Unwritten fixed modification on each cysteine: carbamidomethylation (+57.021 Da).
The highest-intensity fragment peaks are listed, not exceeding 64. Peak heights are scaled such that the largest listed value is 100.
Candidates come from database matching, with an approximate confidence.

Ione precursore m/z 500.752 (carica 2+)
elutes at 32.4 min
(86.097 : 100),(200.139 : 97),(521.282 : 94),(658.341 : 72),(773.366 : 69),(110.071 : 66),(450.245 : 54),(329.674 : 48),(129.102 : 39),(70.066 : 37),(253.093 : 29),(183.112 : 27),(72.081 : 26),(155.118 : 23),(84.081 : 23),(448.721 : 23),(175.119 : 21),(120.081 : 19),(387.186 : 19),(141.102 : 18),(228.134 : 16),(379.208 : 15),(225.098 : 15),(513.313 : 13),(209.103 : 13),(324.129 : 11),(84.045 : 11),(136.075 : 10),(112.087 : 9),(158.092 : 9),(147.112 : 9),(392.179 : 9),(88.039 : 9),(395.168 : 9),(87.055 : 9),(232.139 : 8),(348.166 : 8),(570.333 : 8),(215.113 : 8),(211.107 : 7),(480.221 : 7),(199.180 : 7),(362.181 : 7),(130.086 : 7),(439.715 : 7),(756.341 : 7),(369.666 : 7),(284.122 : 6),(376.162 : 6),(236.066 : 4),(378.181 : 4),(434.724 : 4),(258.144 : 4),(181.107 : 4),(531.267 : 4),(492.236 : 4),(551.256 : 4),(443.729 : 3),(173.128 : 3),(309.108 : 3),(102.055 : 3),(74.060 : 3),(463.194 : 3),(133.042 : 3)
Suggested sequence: NIDHAAFGR (prob. 99%)
PTMs: none; Calculated mass: 999.4886 Da; Matched intensity: 71%; Bonds covered: 8 of 8; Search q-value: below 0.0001; Source protein: Adenosylhomocysteinase (MEDL_33591, A0A8S3SIQ8); Protein positions: 32-40; Taxon: Mytilus edulis; Precursor neutral mass: 999.489 Da
Fragment assignments: 175.119 y1, 232.139 y2, 379.208 y3, 450.245 y4, 521.282 y5, 658.341 y6, 329.674 y6^2, 773.366 y7, 387.186 y7^2, 443.729 y8^2, 228.134 b2, 480.221 b4, 551.256 b5, 158.092 y1-17, 215.113 y2-17, 362.181 y3-17, 756.341 y7-17, 378.181 y7-18^2, 434.724 y8-18^2, 211.107 b2-17, 463.194 b4-17, 87.055 a1, 200.139 a2, 492.236 p-17^2, 181.107 internal HA-28, 209.103 internal HA, 225.098 internal DH-28, 253.093 internal DH, 324.129 internal DHA, 395.168 internal DHAA, 86.097 L/I immonium, 88.039 D immonium, 110.071 H immonium, 112.087 R-17 immonium, 120.081 F immonium

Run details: This sample is of Mytilus edulis origin. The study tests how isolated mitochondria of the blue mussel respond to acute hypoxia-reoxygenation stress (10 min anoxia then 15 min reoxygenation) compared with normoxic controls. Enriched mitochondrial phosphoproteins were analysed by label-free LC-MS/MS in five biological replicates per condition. The sample: material: digestive gland mitochondria; extract: phosphoprotein enrichment; treatment: hypoxia-reoxygenation (10 min anoxia, 15 min reoxygenation). Proteins were proteolysed with trypsin. Data acquired on Q Exactive.